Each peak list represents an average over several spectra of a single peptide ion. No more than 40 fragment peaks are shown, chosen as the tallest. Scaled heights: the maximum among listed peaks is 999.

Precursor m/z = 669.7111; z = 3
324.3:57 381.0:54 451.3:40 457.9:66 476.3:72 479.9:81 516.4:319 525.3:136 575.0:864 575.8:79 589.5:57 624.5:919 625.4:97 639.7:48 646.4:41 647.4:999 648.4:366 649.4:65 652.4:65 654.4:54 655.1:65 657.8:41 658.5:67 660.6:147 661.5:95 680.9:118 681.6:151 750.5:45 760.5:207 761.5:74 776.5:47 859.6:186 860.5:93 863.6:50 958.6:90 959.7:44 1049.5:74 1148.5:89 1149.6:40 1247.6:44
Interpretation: (+144.10)-FGEVAGASSVVVLPVC(+57.02)K(+144.10)
Probability correct: 0.99
Modified residues: an iTRAQ 4-plex tag on the N-terminus, carbamidomethylation on C16 and an iTRAQ 4-plex tag on K17; Chemical formula: C85[13C]6H151N21[15N]2O25S; Cleavages seen: 6 of 16; Order not shown by the fragments: F1-A7, S8-V10, P14-V15, C16-K17
Annotation: y4++ at 324.3, y5++ at 381.0, y2+ at 451.3, y7++ at 479.9, b10-H2O++ at 516.4, b10++ at 525.3, b11++ at 575.0, b12++ at 624.5, y4+ at 647.4, b13++ or y12++ at 680.9, y5+ at 760.5, y5+ iso1 at 761.5, b7+ at 776.5, y6+ at 859.6, y6+ iso1 at 860.5, y7+ at 958.6, y7+ iso1 at 959.7, b10+ at 1049.5, b11+ at 1148.5, b11+ iso1 at 1149.6, b12+ at 1247.6

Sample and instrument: The specimen is from Arabidopsis thaliana. Fragment ions were generated by CID. Fragment masses are of low resolution, good to about 0.5 m/z.